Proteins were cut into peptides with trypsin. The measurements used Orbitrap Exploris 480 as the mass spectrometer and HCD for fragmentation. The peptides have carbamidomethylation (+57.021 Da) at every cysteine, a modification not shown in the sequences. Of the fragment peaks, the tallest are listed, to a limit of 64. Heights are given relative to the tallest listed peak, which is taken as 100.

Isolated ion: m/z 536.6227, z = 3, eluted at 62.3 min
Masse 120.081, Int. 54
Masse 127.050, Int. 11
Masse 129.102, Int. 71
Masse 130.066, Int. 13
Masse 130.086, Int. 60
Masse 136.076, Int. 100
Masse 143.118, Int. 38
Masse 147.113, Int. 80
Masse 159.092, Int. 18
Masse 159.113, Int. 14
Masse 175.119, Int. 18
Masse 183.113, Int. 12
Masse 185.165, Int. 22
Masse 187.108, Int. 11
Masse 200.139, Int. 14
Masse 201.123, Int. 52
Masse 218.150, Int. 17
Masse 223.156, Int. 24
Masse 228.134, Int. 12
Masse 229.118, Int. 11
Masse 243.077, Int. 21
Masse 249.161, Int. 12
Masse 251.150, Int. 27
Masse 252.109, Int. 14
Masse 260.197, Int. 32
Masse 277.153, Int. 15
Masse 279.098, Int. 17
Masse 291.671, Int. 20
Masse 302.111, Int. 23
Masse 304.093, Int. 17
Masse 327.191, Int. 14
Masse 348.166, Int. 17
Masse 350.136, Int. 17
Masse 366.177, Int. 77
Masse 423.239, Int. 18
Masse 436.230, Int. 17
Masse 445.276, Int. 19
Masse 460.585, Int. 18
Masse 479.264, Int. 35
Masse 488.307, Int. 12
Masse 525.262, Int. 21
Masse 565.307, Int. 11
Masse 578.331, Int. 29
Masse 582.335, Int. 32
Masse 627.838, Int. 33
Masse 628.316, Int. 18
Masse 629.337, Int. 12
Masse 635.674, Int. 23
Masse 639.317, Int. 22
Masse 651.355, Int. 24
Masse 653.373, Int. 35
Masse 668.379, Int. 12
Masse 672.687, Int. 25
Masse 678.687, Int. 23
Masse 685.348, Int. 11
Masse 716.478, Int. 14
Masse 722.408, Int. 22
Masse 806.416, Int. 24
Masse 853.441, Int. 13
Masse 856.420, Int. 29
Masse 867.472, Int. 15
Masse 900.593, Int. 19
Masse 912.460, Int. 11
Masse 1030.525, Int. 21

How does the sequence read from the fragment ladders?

Charge 3+ and m/z 536.6227 put the neutral mass of the precursor at 1606.846 Da.

Starting from water plus a proton (19.018), the y series reads from the C-terminus:
y1 147.113: +128.095 = K
y2 218.150: +71.037 = A
y4 445.276: +227.126 = a gap that fits A + R, or L/I + N, or Q + V (order open)
y5 582.335: +137.059 = H
y6 653.373: +71.038 = A
y8 867.472: +214.099 = a gap that fits D + V (order open)
y9 1030.525: +163.053 = Y
Subtract the last y ion from the whole peptide (MH+): 577.33 = a stretch that the mass alone does not identify

b ladder (N-terminus first), start = proton (1.007):
b2 229.118: +228.111 = a gap that fits D + L/I, or E + V, or M + P (order open)
b3 366.177: +137.059 = H
b4 479.264: +113.087 = L/I
b5 578.331: +99.067 = V
b7 856.420: +278.089 = a gap that fits D + Y, or F + M, or M + M(+15.99) (order open)

Joining the ladders at b 856.420 and y 867.472: 115.03 = D
Joining the ladders at b 856.420 and y 653.373: 99.07 = V

The steps fix <228.111>HLVYDVAH<227.126>AK, where a mass stands for residues that they leave open. L stands for leucine or isoleucine, which have the same mass.

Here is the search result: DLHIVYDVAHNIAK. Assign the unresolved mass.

228.111 = DL (calculated 228.111)
227.126 = NI (calculated 227.127)
Peptide mass: 1606.847 Da (calculated).

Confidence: 0.99
Marked peaks:
y(1)-H2O: 129.102
y(1)-NH3: 130.086
immonium Y: 136.076
y(1): 147.113
y(2)-H2O: 200.139
a(2): 201.123
y(2): 218.150
int(LH-CO): 223.156
int(NI): 228.134
b(2): 229.118
int(LH): 251.150
int(HN): 252.109
int(YD): 279.098
y(5)++: 291.671
y(6)++: 327.191
b(3)-H2O: 348.166
b(3): 366.177
int(AHNI): 436.230
y(4): 445.276
y(12)+++: 460.585
b(4): 479.264
y(10)++: 565.307
b(5): 578.331
y(5): 582.335
b(11)++: 639.317
y(6): 653.373
b(7): 856.420
y(8): 867.472
y(9): 1030.525